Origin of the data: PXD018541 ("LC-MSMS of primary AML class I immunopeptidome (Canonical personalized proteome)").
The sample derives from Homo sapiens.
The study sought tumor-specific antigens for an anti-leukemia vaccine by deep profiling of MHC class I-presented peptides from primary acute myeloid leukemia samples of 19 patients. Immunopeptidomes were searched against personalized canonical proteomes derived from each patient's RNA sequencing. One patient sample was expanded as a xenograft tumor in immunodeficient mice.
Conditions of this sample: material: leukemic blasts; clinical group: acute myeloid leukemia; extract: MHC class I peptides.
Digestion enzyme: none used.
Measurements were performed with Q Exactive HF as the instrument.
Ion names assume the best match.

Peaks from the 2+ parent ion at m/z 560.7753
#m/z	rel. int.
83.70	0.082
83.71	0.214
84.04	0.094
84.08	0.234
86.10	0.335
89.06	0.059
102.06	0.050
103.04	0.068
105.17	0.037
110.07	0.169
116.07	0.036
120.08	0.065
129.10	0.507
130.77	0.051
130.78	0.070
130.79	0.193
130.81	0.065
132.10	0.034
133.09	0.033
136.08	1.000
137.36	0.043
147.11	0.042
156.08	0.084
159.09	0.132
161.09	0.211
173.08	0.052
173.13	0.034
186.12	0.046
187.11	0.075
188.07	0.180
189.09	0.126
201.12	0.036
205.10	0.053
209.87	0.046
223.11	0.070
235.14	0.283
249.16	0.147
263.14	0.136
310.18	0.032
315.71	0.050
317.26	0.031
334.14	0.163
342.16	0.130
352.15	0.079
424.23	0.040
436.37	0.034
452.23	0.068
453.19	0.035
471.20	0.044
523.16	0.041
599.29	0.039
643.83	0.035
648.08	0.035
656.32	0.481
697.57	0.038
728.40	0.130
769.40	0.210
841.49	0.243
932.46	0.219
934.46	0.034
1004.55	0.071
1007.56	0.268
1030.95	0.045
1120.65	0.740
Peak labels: 205.10 is y1 | 342.16 is y2 | 471.20 is y3 | 599.29 is y4 | 656.32 is y5 | 769.40 is y6 | 932.46 is y7 | 189.09 is b2 | 352.15 is b3 | 453.19 is y3-H2O | 334.14 is b3-H2O | 161.09 is a2 | 186.12 is internal GK | 452.23 is internal GKEH | 84.04 is immonium E-H2O | 84.08 is immonium K-NH3 | 86.10 is immonium L/I | 102.06 is immonium E | 110.07 is immonium H | 136.08 is immonium Y | 159.09 is immonium W
Best match: TSYLGKEHW (secure, 99%)
Modifications: none
Monoisotopic mass: 1119.5349 Da
Share of listed intensity explained: 46%
Bond coverage: 7 of 8
Protein's organism: Homo sapiens
Neutral mass: 1119.536 Da
Order taken from the database: T1-S2